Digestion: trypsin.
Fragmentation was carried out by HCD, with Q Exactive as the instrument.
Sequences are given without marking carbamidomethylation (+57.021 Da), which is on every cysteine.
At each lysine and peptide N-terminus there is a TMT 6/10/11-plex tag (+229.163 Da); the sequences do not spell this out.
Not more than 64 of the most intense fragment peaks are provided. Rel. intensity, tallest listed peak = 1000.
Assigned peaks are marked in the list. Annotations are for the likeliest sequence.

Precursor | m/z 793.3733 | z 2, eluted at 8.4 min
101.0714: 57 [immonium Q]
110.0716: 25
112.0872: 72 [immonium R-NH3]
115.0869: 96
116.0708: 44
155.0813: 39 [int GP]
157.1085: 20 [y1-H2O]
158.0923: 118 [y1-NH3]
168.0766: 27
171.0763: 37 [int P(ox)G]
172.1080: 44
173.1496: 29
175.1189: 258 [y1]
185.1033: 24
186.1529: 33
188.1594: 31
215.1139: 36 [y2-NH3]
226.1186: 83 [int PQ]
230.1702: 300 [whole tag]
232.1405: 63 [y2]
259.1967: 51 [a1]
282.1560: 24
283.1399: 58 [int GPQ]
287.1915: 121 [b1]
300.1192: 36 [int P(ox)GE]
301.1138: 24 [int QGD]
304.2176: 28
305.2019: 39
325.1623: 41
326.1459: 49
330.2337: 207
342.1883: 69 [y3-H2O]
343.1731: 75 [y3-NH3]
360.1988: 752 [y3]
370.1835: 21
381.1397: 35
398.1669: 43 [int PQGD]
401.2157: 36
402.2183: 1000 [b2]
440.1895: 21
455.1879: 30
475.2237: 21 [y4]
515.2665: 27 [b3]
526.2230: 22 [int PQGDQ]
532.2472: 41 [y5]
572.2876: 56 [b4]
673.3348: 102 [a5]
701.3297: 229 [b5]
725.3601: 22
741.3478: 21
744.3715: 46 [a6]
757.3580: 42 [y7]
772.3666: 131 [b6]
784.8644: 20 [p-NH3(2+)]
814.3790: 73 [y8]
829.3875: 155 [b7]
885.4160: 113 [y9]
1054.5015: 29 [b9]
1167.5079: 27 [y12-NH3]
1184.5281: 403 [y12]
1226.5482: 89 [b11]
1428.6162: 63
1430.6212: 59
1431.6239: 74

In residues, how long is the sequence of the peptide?
Its length is 14 residues.

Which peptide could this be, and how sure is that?
GDP(ox)GEAGPQGDQGR (prob. 90%)

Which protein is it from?
Collagen alpha-1(VI) chain (COL6A1, P12109), residues 443 to 456.

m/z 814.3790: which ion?
m/z: 814.3790 | Ion: y8 | Description: the last 8 residues (GPQGDQGR), charge 1+

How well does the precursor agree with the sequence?
The m/z should be 793.3738 in theory, so the error is -0.7 ppm.

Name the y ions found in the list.
y1, y2, y3, y4, y5, y7, y8, y9 and y12.